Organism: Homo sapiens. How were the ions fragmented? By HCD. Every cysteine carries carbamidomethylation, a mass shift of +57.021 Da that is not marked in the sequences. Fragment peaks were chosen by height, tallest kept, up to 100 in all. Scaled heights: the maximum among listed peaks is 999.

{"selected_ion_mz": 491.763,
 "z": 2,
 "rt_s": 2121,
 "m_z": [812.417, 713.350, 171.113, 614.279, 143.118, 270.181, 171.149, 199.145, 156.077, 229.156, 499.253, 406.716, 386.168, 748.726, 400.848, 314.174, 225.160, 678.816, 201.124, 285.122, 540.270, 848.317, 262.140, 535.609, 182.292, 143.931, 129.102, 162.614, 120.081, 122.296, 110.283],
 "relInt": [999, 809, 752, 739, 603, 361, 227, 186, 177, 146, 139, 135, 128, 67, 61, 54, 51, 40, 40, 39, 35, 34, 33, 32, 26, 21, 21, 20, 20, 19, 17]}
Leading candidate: AVVVDITEH
Certainty: 99%
PTMs: none | Calculated monoisotopic mass: 981.5131 Da | Share of listed intensity explained: 89% | Source protein: High affinity copper uptake protein 1 (SLC31A1, O15431) | Location: 180-188 | Organism: Homo sapiens | Measured neutral mass: 981.511 Da | Residues whose order the peaks leave open: A1-V2
What each peak is: a2 at 143.118; y1 at 156.077; b2 at 171.113; internal VV-CO at 171.149; internal VV at 199.145; b3 at 270.181; y2 at 285.122; internal VVD at 314.174; y3 at 386.168; y7^2 at 406.716; y4 at 499.253; y5 at 614.279; y6 at 713.350; y7 at 812.417